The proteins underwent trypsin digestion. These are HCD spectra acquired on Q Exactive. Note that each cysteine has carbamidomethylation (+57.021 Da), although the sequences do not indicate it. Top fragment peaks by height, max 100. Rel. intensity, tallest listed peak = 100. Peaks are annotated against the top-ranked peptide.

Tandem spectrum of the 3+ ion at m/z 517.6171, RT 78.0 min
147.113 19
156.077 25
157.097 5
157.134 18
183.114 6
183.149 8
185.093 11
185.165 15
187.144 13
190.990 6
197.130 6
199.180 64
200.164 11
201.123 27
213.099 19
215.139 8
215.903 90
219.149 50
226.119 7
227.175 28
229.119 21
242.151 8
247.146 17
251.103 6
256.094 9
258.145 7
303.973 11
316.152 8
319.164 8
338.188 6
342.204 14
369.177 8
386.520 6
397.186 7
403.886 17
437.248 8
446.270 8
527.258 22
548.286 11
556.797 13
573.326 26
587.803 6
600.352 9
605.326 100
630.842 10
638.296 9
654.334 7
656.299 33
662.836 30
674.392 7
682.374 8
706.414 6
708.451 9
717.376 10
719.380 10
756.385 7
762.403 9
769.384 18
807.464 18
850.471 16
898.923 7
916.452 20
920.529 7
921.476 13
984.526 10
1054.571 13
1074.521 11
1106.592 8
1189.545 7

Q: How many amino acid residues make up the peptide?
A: Number of residues: 13.

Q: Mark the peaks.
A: 156.077 is y1 +H, 213.099 is y2 +G, 708.451 is y6, 984.526 is y8 +EM[+15.9949], 605.326 is y10++ +PQ, 403.886 is y10+++, 662.836 is y11++ +D, 719.380 is y12++ +L, 227.175 is b2 +LL, 342.204 is b3 +D, 556.797 is b9++, 920.529 is y8-CH4SO, 573.326 is y10-CH4SO++, 630.842 is y11-CH4SO++, 654.334 is y11-NH3++, 548.286 is b9-NH3++, 199.180 is a2

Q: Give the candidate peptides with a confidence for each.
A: {"LLDPQEM[+15.9949]LRLLGH": "99%"}
Another precursor seems to contribute: FVLDSAFLEGGHEK/3 at m/z 516.93, with 147.113 is y1, 247.146 is b2, 527.258 is y5, 656.299 is y6, 769.384 is y7, 916.452 is y8, 1074.521 is y10, 1189.545 is y11